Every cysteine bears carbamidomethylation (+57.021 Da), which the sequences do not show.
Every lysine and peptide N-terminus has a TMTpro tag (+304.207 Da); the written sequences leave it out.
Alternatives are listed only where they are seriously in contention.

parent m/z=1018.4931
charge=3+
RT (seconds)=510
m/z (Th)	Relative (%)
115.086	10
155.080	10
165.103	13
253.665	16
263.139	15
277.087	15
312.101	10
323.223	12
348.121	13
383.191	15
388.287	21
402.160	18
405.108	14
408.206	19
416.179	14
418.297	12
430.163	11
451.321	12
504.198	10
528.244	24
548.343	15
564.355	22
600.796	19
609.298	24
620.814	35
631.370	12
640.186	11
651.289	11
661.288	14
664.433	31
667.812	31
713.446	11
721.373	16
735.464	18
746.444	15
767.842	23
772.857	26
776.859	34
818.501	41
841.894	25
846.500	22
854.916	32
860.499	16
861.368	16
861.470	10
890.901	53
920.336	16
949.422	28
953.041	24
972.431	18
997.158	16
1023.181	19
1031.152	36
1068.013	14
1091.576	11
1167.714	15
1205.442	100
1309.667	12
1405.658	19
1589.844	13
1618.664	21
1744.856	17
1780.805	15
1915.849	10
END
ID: LRGDDEEGECSIDYVEM[+15.9949]AVNK (very likely, 90%)
Formula: C115[13C]14H207N29[15N]4O47S2 | Precursor mass error: -1.3 ppm | Backbone bonds with an ion: 9 of 20 | Observed mass: 3052.457 Da | Residues the ladder does not order: R2-D4, E6-S11, I12-D13, V15-M17, V19-N20
Identified fragments: 348.121 [int EM[+15.9949]A] | 418.297 [b_1] | 451.321 [y_1] | 548.343 [y_2-NH3] | 664.433 [y_3] | 735.464 [y_4] | 746.444 [b_4] | 767.842 [b_11-H2O(2+)] | 776.859 [b_11(2+)] | 818.501 [y_5-CH4SO] | 861.470 [b_5] | 890.901 [b_13(2+)] | 972.431 [b_14(2+)] | 997.158 [precursor-CH4SO(3+)] | 1780.805 [b_13]

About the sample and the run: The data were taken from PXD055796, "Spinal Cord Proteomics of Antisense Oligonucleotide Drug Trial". Origin (species): Homo sapiens. Protease used: trypsin. MS2 spectra: HCD, acquired on Orbitrap Astral.